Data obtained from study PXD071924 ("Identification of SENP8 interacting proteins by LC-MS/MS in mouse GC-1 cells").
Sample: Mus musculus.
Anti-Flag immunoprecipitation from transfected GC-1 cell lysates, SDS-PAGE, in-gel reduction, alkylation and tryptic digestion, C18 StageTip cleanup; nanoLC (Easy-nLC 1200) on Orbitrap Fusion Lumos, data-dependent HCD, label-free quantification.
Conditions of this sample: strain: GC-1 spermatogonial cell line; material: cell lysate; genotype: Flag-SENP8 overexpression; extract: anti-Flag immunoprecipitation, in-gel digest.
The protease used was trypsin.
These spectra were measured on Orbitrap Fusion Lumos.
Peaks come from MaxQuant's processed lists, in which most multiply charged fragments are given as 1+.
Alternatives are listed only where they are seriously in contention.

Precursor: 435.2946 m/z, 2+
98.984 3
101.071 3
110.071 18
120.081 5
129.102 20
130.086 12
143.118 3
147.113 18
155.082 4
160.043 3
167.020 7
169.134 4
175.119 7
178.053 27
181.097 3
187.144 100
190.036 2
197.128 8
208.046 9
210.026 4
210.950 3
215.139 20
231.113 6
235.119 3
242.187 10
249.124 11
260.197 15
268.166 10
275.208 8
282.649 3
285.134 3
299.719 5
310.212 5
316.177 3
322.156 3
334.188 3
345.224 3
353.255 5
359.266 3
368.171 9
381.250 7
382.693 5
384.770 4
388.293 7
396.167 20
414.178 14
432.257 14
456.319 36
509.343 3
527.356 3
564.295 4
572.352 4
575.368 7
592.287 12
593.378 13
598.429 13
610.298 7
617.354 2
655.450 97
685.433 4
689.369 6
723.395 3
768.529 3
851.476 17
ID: TLGPILKK (firm)
Elemental formula: C41H76N10O10 | Precursor mass error: +0.1 ppm | Share of listed intensity explained: 50% | Bond coverage: 6 of 7 | Protein's organism: Mus musculus
Explained peaks: 147.11: y(1), 275.21: y(2), 388.29: y(3), 598.43: y(5), 299.72: y(5)++, 655.45: y(6), 768.53: y(7), 384.77: y(7)++, 215.14: b(2), 129.10: y(1)-H2O, 130.09: y(1)-NH3, 197.13: b(2)-H2O, 187.14: a(2), 155.08: int(GP), 242.19: int(LK), 268.17: int(LGP), 381.25: int(LGPI)